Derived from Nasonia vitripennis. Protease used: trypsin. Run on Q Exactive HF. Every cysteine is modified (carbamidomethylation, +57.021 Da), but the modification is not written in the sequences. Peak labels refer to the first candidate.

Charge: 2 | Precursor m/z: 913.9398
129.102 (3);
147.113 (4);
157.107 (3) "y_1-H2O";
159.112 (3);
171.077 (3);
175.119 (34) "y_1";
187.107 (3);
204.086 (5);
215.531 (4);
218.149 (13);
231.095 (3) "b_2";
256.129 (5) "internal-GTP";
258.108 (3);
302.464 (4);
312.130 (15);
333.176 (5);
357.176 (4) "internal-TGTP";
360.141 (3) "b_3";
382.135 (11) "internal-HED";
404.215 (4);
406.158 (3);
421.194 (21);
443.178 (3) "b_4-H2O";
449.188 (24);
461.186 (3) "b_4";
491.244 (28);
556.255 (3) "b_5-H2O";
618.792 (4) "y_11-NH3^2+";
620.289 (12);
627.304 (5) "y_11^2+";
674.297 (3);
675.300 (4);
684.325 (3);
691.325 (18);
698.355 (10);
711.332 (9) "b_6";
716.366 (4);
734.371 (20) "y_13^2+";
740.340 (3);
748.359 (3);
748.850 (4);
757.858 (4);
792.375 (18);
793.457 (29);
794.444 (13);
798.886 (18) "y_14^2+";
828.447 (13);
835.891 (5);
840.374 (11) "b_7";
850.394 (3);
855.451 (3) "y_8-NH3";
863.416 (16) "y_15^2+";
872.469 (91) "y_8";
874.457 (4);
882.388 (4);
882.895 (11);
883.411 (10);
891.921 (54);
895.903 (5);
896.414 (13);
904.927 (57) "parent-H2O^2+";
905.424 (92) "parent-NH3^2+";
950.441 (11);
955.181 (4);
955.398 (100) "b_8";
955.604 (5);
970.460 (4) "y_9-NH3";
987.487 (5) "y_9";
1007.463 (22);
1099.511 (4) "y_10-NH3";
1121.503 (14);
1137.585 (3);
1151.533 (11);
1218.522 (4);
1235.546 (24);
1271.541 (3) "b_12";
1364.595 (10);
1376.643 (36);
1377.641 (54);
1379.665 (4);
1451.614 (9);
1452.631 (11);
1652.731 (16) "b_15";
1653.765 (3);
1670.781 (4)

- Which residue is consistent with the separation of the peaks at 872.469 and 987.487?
  The distance between the peaks is 115.018, which fits the residue mass of aspartate (D), 115.027.

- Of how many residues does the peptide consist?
  16 residues long.

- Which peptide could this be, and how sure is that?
  1) TEETIHEDGTGTPQRR (90%)
Another precursor seems to contribute: VSSTSENNGSATAESADAK (2+), giving y_1 147.113, b_2 187.107, y_2 218.149, y_3 333.176, y_4 404.215, y_5 491.244, y_6 620.289, y_7 691.325, y_8 792.375, y_10 950.441, y_11 1007.463, y_12 1121.503, y_13 1235.546, y_14 1364.595, y_15 1451.614